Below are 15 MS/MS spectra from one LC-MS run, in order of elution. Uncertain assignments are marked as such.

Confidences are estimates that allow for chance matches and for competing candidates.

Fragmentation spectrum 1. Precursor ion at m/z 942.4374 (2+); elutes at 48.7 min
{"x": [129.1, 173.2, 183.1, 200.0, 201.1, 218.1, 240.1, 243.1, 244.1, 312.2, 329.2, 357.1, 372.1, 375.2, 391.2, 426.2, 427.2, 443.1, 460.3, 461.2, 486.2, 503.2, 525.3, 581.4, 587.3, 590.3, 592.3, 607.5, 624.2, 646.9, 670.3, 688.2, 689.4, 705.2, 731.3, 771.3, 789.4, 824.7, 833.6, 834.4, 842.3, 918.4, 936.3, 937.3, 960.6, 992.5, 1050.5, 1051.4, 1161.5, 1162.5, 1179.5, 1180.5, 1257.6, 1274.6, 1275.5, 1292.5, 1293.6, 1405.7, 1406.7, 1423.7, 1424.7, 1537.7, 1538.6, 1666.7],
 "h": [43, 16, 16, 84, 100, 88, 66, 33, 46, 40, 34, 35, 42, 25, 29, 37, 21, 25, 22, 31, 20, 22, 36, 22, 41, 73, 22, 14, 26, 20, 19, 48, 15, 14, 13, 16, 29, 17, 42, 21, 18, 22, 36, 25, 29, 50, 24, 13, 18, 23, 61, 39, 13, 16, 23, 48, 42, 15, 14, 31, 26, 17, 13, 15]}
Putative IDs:
* VTEKETTFNELMNQ[Deamidated]QA 0.65
* VTEKETTFNELMN[Deamidated]QQA 0.30
Observed mass: 1882.860 Da
Ions assigned, taking the likeliest candidate: 218.1 -> y2; 461.2 -> y4; 592.3 -> y5; 705.2 -> y6; 834.4 -> y7; 842.3 -> y14(2+); 201.1 -> b2; 587.3 -> b5; 688.2 -> b6; 789.4 -> b7; 936.3 -> b8; 1050.5 -> b9; 1179.5 -> b10; 590.3 -> b10(2+); 1292.5 -> b11; 646.9 -> b11(2+); 1423.7 -> b12; 1537.7 -> b13; 200.0 -> y2-H2O; 329.2 -> y3-H2O; 443.1 -> y4-H2O; 183.1 -> b2-H2O; 312.2 -> b3-H2O; 670.3 -> b6-H2O; 771.3 -> b7-H2O; 918.4 -> b8-H2O; 1161.5 -> b10-H2O; 1162.5 -> b10-NH3; 1274.6 -> b11-H2O; 1275.5 -> b11-NH3; 1405.7 -> b12-H2O; 173.2 -> a2; 1666.7 -> b14 or y14-NH3; 689.4 -> b6 iso1; 937.3 -> b8 iso1; 1051.4 -> b9 iso1; 1180.5 -> b10 iso1; 1293.6 -> b11 iso1; 1406.7 -> b12-H2O iso1; 1424.7 -> b12 iso1; 1538.6 -> b13 iso1

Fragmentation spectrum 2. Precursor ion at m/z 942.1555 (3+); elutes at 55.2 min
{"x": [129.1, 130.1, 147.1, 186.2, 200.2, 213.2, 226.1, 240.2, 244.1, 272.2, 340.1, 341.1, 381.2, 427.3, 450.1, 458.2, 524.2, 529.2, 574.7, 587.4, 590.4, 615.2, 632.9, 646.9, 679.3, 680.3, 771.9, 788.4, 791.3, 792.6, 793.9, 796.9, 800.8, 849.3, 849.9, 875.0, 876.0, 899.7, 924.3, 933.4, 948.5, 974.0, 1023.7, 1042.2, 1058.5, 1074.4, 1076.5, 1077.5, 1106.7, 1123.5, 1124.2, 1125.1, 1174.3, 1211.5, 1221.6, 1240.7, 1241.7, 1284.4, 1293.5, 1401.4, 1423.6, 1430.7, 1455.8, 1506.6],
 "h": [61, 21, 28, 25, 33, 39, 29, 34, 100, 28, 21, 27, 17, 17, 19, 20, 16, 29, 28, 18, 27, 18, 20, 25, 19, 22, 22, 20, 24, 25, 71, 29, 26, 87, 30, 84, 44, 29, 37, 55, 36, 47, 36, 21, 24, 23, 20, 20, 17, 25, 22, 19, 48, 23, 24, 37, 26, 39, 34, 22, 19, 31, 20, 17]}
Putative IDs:
* EKGYTSLVVVPVGHHSVEDFN[Deamidated]ATLPK 0.95
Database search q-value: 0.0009; Observed mass: 2823.445 Da
Ions assigned: 147.1 -> y1; 244.1 -> y2; 458.2 -> y4; 529.2 -> y5; 791.3 -> y7; 1221.6 -> y11; 875.0 -> y16(2+); 924.3 -> y17(2+); 974.0 -> y18(2+); 1023.7 -> y19(2+); 1123.5 -> y21(2+); 1174.3 -> y22(2+); 1284.4 -> y24(2+); 1076.5 -> b10; 587.4 -> b11(2+); 129.1 -> y1-H2O; 226.1 -> y2-H2O; 1058.5 -> b10-H2O; 450.1 -> a4

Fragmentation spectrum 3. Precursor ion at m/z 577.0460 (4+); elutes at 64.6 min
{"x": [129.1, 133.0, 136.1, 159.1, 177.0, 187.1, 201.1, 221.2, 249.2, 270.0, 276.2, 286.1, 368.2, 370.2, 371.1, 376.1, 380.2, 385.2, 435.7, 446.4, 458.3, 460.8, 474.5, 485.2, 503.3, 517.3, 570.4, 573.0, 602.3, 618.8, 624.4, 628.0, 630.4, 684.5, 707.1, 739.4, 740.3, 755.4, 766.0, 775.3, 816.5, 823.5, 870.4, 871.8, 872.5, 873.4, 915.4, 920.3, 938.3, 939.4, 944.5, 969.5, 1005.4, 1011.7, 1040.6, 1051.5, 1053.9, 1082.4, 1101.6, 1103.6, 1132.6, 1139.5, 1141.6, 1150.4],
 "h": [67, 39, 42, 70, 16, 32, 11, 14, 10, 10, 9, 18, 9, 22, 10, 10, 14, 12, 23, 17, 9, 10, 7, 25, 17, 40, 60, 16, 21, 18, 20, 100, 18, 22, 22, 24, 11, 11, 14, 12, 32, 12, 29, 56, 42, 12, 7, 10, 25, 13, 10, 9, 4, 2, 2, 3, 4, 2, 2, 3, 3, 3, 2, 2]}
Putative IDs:
* DATFKPDYLDGLVMHVEK[Acetyl]GK 0.85
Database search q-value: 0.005; Observed mass: 2304.155 Da
Ions assigned: 503.3 -> y4; 602.3 -> y5; 739.4 -> y6; 370.2 -> y6(2+); 870.4 -> y7; 435.7 -> y7(2+); 969.5 -> y8; 1139.5 -> y10; 570.4 -> y10(2+); 628.0 -> y11(2+); 684.5 -> y12(2+); 766.0 -> y13(2+); 823.5 -> y14(2+); 871.8 -> y15(2+); 624.4 -> y16(3+); 707.1 -> y18(3+); 187.1 -> b2; 775.3 -> b7; 938.3 -> b8; 129.1 -> y1-H2O; 270.0 -> b3-H2O; 920.3 -> b8-H2O; 159.1 -> a2; 485.2 -> y4-H2O or y8(2+); 136.1 -> imm Y; 740.3 -> y6 iso1; 939.4 -> b8 iso1

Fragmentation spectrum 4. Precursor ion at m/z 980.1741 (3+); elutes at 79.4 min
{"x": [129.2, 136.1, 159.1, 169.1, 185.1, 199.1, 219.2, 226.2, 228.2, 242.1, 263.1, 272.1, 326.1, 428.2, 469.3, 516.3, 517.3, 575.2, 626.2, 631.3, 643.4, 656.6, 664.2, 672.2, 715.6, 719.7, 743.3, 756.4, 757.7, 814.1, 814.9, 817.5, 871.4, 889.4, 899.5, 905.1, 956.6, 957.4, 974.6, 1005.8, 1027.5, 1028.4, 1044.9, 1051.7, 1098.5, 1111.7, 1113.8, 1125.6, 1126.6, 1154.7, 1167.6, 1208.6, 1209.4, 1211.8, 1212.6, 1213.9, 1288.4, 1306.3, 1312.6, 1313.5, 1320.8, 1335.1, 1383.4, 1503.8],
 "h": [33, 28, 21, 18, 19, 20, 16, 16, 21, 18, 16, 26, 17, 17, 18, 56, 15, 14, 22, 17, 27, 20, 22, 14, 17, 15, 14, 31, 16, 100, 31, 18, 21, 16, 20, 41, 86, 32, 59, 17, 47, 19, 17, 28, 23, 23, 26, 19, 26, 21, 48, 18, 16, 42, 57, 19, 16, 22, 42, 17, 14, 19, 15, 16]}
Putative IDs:
* VNRDNISLDLGN[Deamidated]NAEAVILREDMLPR 0.75
* VNRDNISLDLGNN[Deamidated]AEAVILREDMLPR 0.05
Observed mass: 2937.500 Da
Ions assigned, taking the likeliest candidate: 272.1 -> y2; 516.3 -> y4; 631.3 -> y5; 871.4 -> y15(2+); 956.6 -> y17(2+); 1027.5 -> b9; 1154.7 -> b21(2+); 1211.8 -> b22(2+); 1125.6 -> y9-NH3; 743.3 -> y6-NH3 or y20(3+); 814.1 -> y14(2+) or b15(2+); 1312.6 -> b12 or y11; 517.3 -> y4 iso1; 1028.4 -> b9 iso1

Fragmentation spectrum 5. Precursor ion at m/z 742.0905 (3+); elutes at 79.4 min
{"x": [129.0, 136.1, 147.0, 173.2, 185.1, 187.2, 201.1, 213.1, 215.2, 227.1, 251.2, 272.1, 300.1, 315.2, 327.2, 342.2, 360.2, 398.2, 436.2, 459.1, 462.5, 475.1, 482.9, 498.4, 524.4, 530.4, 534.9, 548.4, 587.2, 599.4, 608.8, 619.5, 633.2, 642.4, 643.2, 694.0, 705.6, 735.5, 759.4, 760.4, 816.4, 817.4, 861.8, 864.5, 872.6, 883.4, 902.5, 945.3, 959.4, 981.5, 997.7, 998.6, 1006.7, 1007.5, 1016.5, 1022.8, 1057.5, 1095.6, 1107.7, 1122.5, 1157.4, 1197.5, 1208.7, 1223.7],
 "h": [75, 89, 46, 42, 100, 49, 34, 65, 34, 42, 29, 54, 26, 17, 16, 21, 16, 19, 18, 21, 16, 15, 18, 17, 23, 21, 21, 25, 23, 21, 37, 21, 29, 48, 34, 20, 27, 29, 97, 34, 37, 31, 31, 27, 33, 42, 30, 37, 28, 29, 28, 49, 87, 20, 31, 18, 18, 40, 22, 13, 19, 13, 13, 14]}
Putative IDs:
* Q[Deamidated]VILLDKVANLGSLGDQVNVK 0.98
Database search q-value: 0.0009; Observed mass: 2223.250 Da
Ions assigned: 147.0 -> y1; 360.2 -> y3; 459.1 -> y4; 587.2 -> y5; 759.4 -> y7; 872.6 -> y8; 959.4 -> y9; 1016.5 -> y10; 998.6 -> y19(2+); 1095.6 -> b10; 548.4 -> b10(2+); 1208.7 -> b11; 633.2 -> b12(2+); 883.4 -> b17(2+); 129.0 -> y1-H2O; 201.1 -> a2; 342.2 -> b3 or y3-H2O; 760.4 -> y7 iso1

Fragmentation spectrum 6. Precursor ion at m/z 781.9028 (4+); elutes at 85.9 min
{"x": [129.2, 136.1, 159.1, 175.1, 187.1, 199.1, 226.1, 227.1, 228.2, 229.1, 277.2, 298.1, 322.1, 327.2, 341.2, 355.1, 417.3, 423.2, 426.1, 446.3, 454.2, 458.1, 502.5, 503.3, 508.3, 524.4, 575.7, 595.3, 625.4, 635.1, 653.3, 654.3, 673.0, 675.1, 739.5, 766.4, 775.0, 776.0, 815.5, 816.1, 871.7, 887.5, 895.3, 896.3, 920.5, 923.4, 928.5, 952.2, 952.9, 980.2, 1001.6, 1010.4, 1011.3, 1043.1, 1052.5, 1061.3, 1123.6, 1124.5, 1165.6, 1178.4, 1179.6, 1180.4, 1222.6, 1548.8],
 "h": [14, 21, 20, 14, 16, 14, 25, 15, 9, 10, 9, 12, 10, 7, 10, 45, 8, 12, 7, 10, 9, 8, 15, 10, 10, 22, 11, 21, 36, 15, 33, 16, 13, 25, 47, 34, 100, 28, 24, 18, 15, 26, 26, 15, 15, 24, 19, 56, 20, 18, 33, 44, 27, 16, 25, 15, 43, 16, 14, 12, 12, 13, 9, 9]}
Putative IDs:
* LHK[Acetyl]AHYVLMNVEAPQEVIDELETTFR 0.85
Observed mass: 3123.582 Da
Ions assigned: 175.1 -> y1; 322.1 -> y2; 423.2 -> y3; 524.4 -> y4; 653.3 -> y5; 327.2 -> y5(2+); 766.4 -> y6; 895.3 -> y7; 1010.4 -> y8; 1123.6 -> y9; 1222.6 -> y10; 1061.3 -> y18(2+); 446.3 -> b7(2+); 625.4 -> b10(2+); 675.1 -> b11(2+); 739.5 -> b12(2+); 1548.8 -> b13; 775.0 -> b13(2+); 887.5 -> b15(2+); 952.2 -> b16(2+); 635.1 -> b16(3+); 1001.6 -> b17(2+); 1180.4 -> b20(2+); 136.1 -> imm Y; 654.3 -> y5 iso1; 896.3 -> y7 iso1; 1011.3 -> y8 iso1; 1124.5 -> y9 iso1

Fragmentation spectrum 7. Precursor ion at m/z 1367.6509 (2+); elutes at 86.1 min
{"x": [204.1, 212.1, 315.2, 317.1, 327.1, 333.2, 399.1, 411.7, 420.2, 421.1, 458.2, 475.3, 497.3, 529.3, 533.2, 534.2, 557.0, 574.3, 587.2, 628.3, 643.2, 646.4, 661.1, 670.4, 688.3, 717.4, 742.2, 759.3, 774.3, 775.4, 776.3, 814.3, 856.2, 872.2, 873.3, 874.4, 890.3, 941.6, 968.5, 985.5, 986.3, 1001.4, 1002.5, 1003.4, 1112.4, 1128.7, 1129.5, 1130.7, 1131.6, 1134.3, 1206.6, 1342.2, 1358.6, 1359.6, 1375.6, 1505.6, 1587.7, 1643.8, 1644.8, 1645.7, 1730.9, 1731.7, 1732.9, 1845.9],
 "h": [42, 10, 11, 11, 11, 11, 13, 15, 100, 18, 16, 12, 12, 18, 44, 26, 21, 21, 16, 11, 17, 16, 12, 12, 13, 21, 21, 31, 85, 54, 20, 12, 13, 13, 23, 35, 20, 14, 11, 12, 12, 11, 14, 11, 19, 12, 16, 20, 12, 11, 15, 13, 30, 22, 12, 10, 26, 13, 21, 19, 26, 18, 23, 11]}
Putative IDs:
* ATGMNVNAMLSGPMGGDQQ[Deamidated]VGALISEGK 0.40
* ATGMNVNAMLSGPMGGDQ[Deamidated]QVGALISEGK 0.20
* ATGMNVNAMLSGPMGGDQQVGALISEGK picked at isotope +1 0.10
Observed mass: 2733.287 Da
Ions assigned, taking the likeliest candidate: 204.1 -> y2; 333.2 -> y3; 420.2 -> y4; 533.2 -> y5; 646.4 -> y6; 717.4 -> y7; 774.3 -> y8; 1002.5 -> y10; 1359.6 -> y14; 1587.7 -> y16; 1644.8 -> y17; 1731.7 -> y18; 475.3 -> b5; 574.3 -> b6; 688.3 -> b7; 759.3 -> b8; 890.3 -> b9; 1375.6 -> b14; 315.2 -> y3-H2O; 628.3 -> y6-H2O; 212.1 -> b3-H2O; 458.2 -> b5-NH3; 670.4 -> b7-H2O; 742.2 -> b8-NH3; 873.3 -> b9-NH3; 986.3 -> b10-NH3; 1129.5 -> b12-H2O; 985.5 -> y10-NH3 or b10-H2O; 1130.7 -> y23(2+) or y11; 1358.6 -> precursor-H2O(2+); 421.1 -> y4 iso1; 775.4 -> y8 iso1; 1645.7 -> y17 iso1

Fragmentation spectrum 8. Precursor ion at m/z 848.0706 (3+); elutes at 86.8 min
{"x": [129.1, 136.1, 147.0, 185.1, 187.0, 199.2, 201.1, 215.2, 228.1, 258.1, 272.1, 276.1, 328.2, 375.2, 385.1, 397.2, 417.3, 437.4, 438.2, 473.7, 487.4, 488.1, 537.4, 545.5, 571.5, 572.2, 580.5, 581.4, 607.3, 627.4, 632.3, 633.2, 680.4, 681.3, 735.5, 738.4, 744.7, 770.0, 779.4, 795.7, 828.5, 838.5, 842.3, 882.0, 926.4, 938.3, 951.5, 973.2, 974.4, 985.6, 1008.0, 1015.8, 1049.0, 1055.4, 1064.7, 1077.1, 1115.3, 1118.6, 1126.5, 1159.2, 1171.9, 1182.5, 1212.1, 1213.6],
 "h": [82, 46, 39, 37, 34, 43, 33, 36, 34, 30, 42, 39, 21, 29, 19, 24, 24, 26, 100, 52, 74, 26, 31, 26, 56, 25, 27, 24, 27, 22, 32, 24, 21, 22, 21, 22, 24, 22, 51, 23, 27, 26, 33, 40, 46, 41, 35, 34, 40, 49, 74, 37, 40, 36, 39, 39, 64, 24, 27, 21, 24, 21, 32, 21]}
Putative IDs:
* [Carbamyl]-AMTYHLDVVSAEQQM[Oxidation]FSGLVEK 0.40
Observed mass: 2541.190 Da
Ions assigned: 147.0 -> y1; 276.1 -> y2; 375.2 -> y3; 545.5 -> y5; 632.3 -> y6; 779.4 -> y7; 926.4 -> y8; 1182.5 -> y10; 735.5 -> y13(2+); 438.2 -> b7(2+); 974.4 -> b8; 537.4 -> b9(2+); 681.3 -> b12(2+); 744.7 -> b13(2+); 129.1 -> y1-H2O; 258.1 -> y2-H2O; 1213.6 -> b11-H2O; 607.3 -> b11-H2O(2+); 488.1 -> b8(2+) or y4; 842.3 -> precursor-H2O(3+); 136.1 -> imm Y

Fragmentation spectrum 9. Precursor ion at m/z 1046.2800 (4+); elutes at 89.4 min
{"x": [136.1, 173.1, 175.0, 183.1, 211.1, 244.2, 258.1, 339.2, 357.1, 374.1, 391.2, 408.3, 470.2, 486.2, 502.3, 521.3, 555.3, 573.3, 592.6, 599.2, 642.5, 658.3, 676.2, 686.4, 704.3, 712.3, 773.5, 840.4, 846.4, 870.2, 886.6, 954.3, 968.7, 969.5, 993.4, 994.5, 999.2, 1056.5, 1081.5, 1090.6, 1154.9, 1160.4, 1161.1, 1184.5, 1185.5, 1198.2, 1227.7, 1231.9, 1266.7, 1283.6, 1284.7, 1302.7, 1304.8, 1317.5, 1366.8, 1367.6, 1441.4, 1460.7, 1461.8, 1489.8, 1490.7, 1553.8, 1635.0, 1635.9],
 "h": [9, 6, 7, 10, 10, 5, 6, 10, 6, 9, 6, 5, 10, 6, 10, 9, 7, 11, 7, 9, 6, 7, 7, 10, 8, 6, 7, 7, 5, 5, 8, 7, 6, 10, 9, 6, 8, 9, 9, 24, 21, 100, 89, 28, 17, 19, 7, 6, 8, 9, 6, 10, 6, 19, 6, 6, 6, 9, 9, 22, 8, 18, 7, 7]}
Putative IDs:
* VGLSFSLPIYQGGMVNSQVK[Trimethyl]QAQYNFVGASEQLESAHR 0.75
Observed mass: 4181.091 Da
Ions assigned: 175.0 -> y1; 470.2 -> y4; 599.2 -> y5; 712.3 -> y6; 840.4 -> y7; 969.5 -> y8; 1056.5 -> y9; 1184.5 -> y11; 1283.6 -> y12; 642.5 -> y12(2+); 1317.5 -> y23(2+); 1366.8 -> y24(2+); 1460.7 -> y26(2+); 993.4 -> y27(3+); 1635.0 -> y29(2+); 1090.6 -> y29(3+); 1160.4 -> y31(3+); 1198.2 -> y32(3+); 357.1 -> b4; 704.3 -> b7; 1266.7 -> y12-NH3; 339.2 -> b4-H2O; 486.2 -> b5-H2O; 573.3 -> b6-H2O; 686.4 -> b7-H2O; 1302.7 -> b13-NH3; 136.1 -> imm Y; 1185.5 -> y11 iso1; 1284.7 -> y12 iso1

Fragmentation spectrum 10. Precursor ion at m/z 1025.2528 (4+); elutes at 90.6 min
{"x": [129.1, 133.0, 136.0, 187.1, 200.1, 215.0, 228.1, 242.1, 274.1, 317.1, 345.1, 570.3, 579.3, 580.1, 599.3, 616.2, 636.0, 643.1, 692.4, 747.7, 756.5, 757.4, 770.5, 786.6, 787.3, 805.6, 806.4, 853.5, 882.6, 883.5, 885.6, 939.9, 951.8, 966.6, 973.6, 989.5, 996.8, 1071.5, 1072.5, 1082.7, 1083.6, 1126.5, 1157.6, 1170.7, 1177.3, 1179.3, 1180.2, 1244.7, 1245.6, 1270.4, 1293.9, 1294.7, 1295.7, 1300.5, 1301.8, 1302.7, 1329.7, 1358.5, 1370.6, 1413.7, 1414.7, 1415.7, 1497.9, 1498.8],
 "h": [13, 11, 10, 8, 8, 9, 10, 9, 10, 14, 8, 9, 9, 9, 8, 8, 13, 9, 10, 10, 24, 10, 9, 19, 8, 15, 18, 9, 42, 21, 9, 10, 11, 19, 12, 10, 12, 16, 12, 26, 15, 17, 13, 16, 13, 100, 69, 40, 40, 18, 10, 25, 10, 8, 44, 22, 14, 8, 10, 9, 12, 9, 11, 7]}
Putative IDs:
* TGDVDGKPAAGGMLLQVMPAQN[Deamidated]AQQDDFDHLATLTETIK 0.50
* TGDVDGKPAAGGMLLQVMPAQ[Deamidated]NAQQDDFDHLATLTETIK 0.20
* TGDVDGKPAAGGMLLQVMPAQNAQQ[Deamidated]DDFDHLATLTETIK 0.10
* TGDVDGKPAAGGMLLQVMPAQNAQ[Deamidated]QDDFDHLATLTETIK 0.10
Observed mass: 4096.982 Da
Ions assigned, taking the likeliest candidate: 989.5 -> y9; 1126.5 -> y10; 973.6 -> y17(2+); 1179.3 -> y21(2+); 786.6 -> y21(3+); 1244.7 -> y22(2+); 1293.9 -> y23(2+); 1358.5 -> y24(2+); 1414.7 -> y25(2+); 274.1 -> b3; 187.1 -> b4(2+); 579.3 -> b13(2+); 1270.4 -> b14; 636.0 -> b14(2+); 692.4 -> b15(2+); 756.5 -> b16(2+); 242.1 -> y2-H2O; 1370.6 -> y12-H2O

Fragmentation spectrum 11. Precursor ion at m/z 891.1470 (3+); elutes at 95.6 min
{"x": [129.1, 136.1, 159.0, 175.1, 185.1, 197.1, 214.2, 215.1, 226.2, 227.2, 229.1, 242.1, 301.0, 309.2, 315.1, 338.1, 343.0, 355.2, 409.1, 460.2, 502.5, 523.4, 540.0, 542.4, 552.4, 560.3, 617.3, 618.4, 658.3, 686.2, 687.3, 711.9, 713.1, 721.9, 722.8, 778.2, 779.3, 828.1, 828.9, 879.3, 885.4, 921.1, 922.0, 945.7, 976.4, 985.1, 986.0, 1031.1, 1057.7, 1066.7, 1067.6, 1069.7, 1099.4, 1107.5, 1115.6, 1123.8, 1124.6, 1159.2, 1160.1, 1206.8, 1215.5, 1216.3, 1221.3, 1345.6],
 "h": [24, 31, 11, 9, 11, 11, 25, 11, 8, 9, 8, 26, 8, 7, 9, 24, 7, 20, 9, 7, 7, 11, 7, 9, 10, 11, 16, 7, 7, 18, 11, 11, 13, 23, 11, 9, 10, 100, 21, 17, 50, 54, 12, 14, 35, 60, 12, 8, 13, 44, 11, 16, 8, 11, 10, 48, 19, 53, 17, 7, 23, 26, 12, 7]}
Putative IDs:
* QLLANYQSVPN[Deamidated]NLISAIVDANRTR 0.65
* QLLANYQSVPNNLISAIVDAN[Deamidated]RTR 0.15
* QLLANYQSVPNN[Deamidated]LISAIVDANRTR 0.05
Observed mass: 2670.419 Da
Ions assigned, taking the likeliest candidate: 175.1 -> y1; 617.3 -> y5; 309.2 -> y5(2+); 721.9 -> y13(2+); 779.3 -> y14(2+); 828.1 -> y15(2+); 985.1 -> y18(2+); 1066.7 -> y19(2+); 1123.8 -> y20(2+); 1159.2 -> y21(2+); 242.1 -> b2; 355.2 -> b3; 713.1 -> y13-H2O(2+); 1057.7 -> y19-H2O(2+); 1206.8 -> y22-H2O(2+); 338.1 -> b3-NH3; 409.1 -> b4-NH3; 686.2 -> b6-NH3; 921.1 -> y17(2+) or b17(2+); 1215.5 -> y11 or y22(2+); 885.4 -> precursor-H2O(3+); 136.1 -> imm Y; 618.4 -> y5 iso1

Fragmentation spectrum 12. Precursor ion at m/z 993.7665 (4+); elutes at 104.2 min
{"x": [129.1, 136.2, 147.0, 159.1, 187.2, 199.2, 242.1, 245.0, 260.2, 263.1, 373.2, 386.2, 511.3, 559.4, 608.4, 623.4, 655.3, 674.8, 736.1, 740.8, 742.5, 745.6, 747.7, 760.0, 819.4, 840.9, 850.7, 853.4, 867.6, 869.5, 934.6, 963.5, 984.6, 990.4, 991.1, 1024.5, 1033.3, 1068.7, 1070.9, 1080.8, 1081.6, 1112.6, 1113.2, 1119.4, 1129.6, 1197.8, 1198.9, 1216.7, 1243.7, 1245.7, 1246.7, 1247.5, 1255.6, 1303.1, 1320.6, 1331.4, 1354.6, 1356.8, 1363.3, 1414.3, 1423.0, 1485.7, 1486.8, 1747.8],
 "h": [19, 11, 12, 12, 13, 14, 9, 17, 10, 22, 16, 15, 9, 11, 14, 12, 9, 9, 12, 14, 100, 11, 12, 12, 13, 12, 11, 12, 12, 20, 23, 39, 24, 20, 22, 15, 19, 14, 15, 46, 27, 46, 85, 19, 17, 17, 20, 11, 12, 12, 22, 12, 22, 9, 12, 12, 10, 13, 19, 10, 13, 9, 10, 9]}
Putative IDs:
* YPHLPYQFQASEN[Deamidated]GLPM[Oxidation]IETAAGLLNPVRVSADILK picked at isotope +2 0.90
Observed mass: 3971.037 Da (M+2 peak)
Ions assigned: 147.0 -> y1; 260.2 -> y2; 373.2 -> y3; 187.2 -> y3(2+); 559.4 -> y5; 745.6 -> y7; 869.5 -> y17(2+); 1112.6 -> y21(2+); 742.5 -> y21(3+); 1197.8 -> y23(2+); 1255.6 -> y24(2+); 1363.3 -> y26(2+); 511.3 -> b4; 608.4 -> b5; 386.2 -> b6(2+); 1245.7 -> b10; 1485.7 -> b27(2+); 129.1 -> y1-H2O; 242.1 -> y2-H2O; 623.4 -> b10(2+) or y18(3+); 136.2 -> imm Y

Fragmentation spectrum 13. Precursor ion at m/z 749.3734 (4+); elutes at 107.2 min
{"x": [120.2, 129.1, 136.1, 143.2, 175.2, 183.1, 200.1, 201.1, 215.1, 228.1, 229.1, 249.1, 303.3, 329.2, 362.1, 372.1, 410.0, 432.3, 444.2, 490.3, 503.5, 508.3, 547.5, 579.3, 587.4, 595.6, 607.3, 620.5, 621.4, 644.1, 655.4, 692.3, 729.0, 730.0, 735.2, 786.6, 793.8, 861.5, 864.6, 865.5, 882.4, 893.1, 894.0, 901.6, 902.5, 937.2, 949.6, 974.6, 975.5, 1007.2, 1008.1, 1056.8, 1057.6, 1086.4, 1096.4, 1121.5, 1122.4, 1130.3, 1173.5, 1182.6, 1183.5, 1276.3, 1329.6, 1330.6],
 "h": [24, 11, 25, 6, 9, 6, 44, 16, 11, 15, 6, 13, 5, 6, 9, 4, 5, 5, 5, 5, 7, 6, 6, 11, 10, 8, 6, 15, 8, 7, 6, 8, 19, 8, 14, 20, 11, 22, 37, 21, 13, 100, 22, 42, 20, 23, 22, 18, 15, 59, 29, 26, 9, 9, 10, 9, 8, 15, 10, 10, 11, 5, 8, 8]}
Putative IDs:
* NLTDYGAFVDLGGVDGLLHITDM[Oxidation]AWKR picked at isotope +1 0.85
Observed mass: 2993.464 Da (M+1 peak)
Ions assigned: 175.2 -> y1; 303.3 -> y2; 1173.5 -> y9; 587.4 -> y9(2+); 644.1 -> y10(2+); 729.0 -> y12(2+); 786.6 -> y13(2+); 864.6 -> y15(2+); 893.1 -> y16(2+); 949.6 -> y17(2+); 1007.2 -> y18(2+); 1056.8 -> y19(2+); 1130.3 -> y20(2+); 228.1 -> b2; 329.2 -> b3; 444.2 -> b4; 607.3 -> b5; 735.2 -> b7; 882.4 -> b8; 1096.4 -> b10; 1086.4 -> b21(2+); 200.1 -> a2; 579.3 -> a5; 120.2 -> imm F; 136.1 -> imm Y

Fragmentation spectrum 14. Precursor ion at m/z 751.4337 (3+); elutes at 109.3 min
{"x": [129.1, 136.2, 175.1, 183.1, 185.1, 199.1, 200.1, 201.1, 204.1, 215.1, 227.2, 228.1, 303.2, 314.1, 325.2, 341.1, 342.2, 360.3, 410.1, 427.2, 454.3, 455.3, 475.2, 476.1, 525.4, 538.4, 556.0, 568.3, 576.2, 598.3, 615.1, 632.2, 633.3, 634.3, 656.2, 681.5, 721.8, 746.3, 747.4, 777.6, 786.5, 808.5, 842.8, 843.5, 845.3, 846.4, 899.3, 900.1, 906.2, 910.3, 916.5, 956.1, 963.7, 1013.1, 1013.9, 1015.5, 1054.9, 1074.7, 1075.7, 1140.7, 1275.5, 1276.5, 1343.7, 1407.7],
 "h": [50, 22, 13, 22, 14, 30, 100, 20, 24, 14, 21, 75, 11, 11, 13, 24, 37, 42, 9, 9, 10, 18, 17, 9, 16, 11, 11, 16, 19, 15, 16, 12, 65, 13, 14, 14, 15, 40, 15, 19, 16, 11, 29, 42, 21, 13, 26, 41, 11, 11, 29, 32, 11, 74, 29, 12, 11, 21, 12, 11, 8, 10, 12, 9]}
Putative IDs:
* NLNLLLEVGEKLAVLGTN[Deamidated]GVGK 0.99
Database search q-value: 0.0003; Observed mass: 2251.279 Da
Ions assigned: 204.1 -> y2; 303.2 -> y3; 360.3 -> y4; 475.2 -> y5; 576.2 -> y6; 633.3 -> y7; 746.3 -> y8; 845.3 -> y9; 916.5 -> y10; 1343.7 -> y14; 721.8 -> y15(2+); 786.5 -> y16(2+); 956.1 -> y19(2+); 1013.1 -> y20(2+); 228.1 -> b2; 455.3 -> b4; 568.3 -> b5; 681.5 -> b6; 1407.7 -> b13; 129.1 -> y1-H2O; 325.2 -> b3-NH3; 200.1 -> a2; 314.1 -> a3; 427.2 -> a4; 342.2 -> b3 or y4-H2O; 634.3 -> y7 iso1; 747.4 -> y8 iso1; 846.4 -> y9 iso1

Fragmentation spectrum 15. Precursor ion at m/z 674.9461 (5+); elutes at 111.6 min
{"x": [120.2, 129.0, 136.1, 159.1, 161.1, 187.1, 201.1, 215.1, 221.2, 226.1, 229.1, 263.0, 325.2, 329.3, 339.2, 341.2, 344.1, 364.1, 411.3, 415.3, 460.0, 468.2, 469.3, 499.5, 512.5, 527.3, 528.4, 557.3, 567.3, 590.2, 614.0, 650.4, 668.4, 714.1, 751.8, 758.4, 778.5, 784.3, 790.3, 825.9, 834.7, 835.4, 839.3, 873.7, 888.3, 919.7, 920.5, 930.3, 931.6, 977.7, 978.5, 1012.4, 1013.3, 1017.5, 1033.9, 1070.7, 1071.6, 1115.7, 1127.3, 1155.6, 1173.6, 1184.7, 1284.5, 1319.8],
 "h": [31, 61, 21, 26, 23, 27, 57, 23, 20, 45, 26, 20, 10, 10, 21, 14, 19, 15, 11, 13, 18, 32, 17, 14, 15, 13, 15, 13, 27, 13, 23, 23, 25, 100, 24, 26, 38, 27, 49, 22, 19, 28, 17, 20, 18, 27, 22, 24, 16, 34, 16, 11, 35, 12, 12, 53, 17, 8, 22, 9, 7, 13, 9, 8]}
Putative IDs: no confident match
Observed mass: 3369.694 Da

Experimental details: Enzyme used for proteolysis: trypsin. Note that the data were acquired on Orbitrap Fusion with HCD fragmentation. Fragment masses are of low resolution, good to about 0.5 m/z.